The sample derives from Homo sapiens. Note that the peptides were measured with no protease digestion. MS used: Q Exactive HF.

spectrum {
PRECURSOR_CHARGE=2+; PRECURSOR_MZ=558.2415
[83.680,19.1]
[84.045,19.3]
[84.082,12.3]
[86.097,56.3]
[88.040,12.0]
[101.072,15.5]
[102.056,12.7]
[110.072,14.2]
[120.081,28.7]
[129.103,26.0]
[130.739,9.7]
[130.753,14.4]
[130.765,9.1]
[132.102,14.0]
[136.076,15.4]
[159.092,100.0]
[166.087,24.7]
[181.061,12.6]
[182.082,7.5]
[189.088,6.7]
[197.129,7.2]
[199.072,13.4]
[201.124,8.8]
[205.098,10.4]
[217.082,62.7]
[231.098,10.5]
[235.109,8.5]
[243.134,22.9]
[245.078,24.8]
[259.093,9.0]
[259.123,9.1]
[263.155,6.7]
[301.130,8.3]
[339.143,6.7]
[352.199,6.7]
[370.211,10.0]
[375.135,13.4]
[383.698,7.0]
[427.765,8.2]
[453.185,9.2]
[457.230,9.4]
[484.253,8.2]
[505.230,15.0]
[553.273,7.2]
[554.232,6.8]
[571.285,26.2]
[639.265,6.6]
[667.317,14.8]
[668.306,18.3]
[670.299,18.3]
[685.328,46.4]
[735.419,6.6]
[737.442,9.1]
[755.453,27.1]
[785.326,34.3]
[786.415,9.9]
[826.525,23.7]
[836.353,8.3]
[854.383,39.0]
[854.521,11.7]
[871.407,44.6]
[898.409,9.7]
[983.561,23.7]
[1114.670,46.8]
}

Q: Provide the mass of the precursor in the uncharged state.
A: From (m/z − 1.00728) × 2 we get 1114.468 Da.

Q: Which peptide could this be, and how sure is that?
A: DEWNSNHTI
Assignment confidence: almost certain, 99%

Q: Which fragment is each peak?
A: 132.102 is y1 +I; 370.211 is y3 +HT; 484.253 is y4 +N; 571.285 is y5 +S; 685.328 is y6 +N; 871.407 is y7 +W; 245.078 is b2 +DE; 352.199 is y3-18; 553.273 is y5-18; 667.317 is y6-18; 668.306 is y6-17; 854.383 is y7-17; 88.040 is a1; 217.082 is a2; 301.130 is internal-WN; 339.143 is internal-SNH; 453.185 is internal-NSNH; 84.045 is immonium E-18; 86.097 is immonium L/I; 102.056 is immonium E; 110.072 is immonium H; 159.092 is immonium W

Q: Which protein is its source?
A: T-cell surface protein tactile (CD96, P40200), residues 143 to 151.